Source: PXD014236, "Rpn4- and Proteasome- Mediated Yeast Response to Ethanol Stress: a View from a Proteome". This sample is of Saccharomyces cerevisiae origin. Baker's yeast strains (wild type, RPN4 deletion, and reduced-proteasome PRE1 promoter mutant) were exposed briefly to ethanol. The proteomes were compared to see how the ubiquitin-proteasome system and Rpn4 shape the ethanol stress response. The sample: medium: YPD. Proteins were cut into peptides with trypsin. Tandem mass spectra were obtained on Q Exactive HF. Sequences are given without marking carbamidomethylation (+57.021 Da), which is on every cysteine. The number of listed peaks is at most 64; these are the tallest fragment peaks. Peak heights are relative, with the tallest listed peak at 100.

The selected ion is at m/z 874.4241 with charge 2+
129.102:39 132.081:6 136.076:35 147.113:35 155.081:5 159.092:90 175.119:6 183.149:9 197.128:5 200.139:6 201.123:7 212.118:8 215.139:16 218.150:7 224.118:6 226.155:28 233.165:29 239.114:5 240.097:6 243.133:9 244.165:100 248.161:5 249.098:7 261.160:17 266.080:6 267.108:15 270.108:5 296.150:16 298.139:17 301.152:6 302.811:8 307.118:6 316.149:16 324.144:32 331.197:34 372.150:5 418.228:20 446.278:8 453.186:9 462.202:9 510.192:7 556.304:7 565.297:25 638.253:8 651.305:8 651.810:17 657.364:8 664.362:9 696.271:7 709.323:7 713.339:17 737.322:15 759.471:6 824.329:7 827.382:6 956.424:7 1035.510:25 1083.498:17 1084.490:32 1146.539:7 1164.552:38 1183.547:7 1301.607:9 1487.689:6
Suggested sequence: FLWHENEQVFSSPK
Chance of being right: 99%
Competing matches: -
Formula: C82H114N20O23; Calculated monoisotopic mass: 1746.8366 Da; Share of listed intensity explained: 69%; Bond coverage: 12 of 13; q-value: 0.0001; Source protein: Endoplasmic reticulum transmembrane helix translocase (SPF1, P39986); Measured neutral mass: 1746.834 Da; Order not shown by the fragments: F1-L2
Explained peaks: 147.113 -> y_1; 244.165 -> y_2; 331.197 -> y_3; 418.228 -> y_4; 565.297 -> y_5; 664.362 -> y_6; 1035.510 -> y_9; 1164.552 -> y_10; 1301.607 -> y_11; 651.305 -> y_11 2+; 1487.689 -> y_12; 261.160 -> b_2; 713.339 -> b_5; 827.382 -> b_6; 956.424 -> b_7; 1084.490 -> b_8; 1183.547 -> b_9; 709.323 -> b_11 2+; 129.102 -> y_1-H2O; 226.155 -> y_2-H2O; 1146.539 -> y_10-H2O; 233.165 -> a_2; 239.114 -> internal HE-CO; 249.098 -> internal HE-H2O; 267.108 -> internal HE; 296.150 -> internal WH-CO; 324.144 -> internal WH; 372.150 -> internal NEQ; 453.186 -> internal WHE; 510.192 -> internal HENE; 159.092 -> imm. W